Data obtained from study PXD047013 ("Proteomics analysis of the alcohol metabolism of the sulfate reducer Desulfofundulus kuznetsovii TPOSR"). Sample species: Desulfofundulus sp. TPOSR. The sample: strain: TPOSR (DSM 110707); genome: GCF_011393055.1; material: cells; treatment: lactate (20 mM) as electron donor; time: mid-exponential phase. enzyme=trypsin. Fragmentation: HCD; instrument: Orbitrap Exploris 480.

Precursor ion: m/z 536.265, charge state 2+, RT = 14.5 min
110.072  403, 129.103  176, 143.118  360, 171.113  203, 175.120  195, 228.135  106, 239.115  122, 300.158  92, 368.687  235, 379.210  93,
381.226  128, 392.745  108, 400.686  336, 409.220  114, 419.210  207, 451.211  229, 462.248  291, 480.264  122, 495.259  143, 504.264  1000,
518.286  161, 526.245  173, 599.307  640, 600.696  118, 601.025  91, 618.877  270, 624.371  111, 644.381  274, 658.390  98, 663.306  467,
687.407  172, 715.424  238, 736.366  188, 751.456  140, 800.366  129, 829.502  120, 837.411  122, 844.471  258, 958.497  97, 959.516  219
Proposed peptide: GLTHHM[Oxidation]FGR (98%)
Mods: oxidation on M6; Molecular formula: C46H70N16O12S; Calculated mass: 1070.5080 Da; Share of listed intensity explained: 63%; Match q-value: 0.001; From protein: sulfate adenylyltransferase (SAMN02745219_03055, A0A1M6L4S9); Residues: 291-299; Termini: one end was not made by the enzyme
Marked peaks: Imm-H (110.072), a2 (143.118), b2 (171.113), y1 (175.120), y6-CH4SO++ (368.687), y3 (379.210), a4 (381.226), y6++ (400.686), b4 (409.220), y7-CH4SO++ (419.210), y7++ (451.211), y4-CH4SO (462.248), precursor-CH4SO++ (504.264), y4 (526.245), y5-CH4SO (599.307), y5 (663.306), y6-CH4SO (736.366), y6 (800.366), y7-CH4SO (837.411)